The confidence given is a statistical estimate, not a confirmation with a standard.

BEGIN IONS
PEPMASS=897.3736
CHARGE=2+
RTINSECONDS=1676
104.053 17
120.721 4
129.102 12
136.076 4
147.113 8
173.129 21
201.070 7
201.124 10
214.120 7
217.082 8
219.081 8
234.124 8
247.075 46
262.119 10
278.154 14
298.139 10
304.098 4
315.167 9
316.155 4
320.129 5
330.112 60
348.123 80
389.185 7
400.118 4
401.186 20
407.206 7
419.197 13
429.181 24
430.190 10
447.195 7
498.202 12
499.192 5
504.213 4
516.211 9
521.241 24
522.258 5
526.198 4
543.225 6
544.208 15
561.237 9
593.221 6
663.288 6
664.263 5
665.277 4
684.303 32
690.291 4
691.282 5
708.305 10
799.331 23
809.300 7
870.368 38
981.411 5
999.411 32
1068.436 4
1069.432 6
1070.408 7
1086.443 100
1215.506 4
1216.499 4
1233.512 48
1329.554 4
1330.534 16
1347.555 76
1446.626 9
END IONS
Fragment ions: y1 +K at 147.11, y2 +M at 278.15, y4 +NE at 521.24, y5 +Y at 684.30, y6 +D at 799.33, y7 +A at 870.37, y8 +E at 999.41, y9 +S at 1086.44, y10 +F at 1233.51, y11 +N at 1347.56, y12 +V at 1446.63, b2 +MD at 247.08, b3 +T at 348.12, b4 +V at 447.20, b5 +N at 561.24, b6 +F at 708.31, y1-H2O at 129.10, y3-H2O at 389.19, y4-NH3 at 504.21, y9-H2O at 1068.44, y10-H2O at 1215.51, y11-H2O at 1329.55, y11-NH3 at 1330.53, y11-H2O^2+ at 665.28, b3-H2O at 330.11, b4-H2O at 429.18, b5-H2O at 543.23, b5-NH3 at 544.21, b6-H2O at 690.29, b6-NH3 at 691.28, a2 at 219.08, a3 at 320.13, a4 at 419.20, int(TV-CO) at 173.13, int(TV) at 201.12, int(VN) at 214.12, int(DT) at 217.08, int(NF-CO) at 234.12, int(NF) at 262.12, int(TVN) at 315.17, imm. M at 104.05, imm. Y at 136.08, y10-H2O M+1 at 1216.50
Sequence: MDTVNFSEADYNEMK 99%
Modified residues: none; Precursor error: +2.4 ppm; Share of listed intensity explained: 85%; Bonds covered: 12 of 14; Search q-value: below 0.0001; Neutral mass: 1792.733 Da; Order taken from the database: M1-D2, N12-E13

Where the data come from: Organisms in this study: Nitratidesulfovibrio vulgaris str. Hildenborough and Methanococcus maripaludis S2. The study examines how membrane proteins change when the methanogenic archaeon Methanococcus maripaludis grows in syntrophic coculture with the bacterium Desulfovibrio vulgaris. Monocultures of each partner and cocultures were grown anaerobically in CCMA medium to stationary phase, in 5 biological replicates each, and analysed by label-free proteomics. Recorded for this sample: treatment: monoculture; material: whole cells; medium: CCMA medium, anaerobic, 37 °C; time: stationary phase. Protein cleavage by trypsin. Instrument: Orbitrap Exploris 480 (fragmentation by HCD).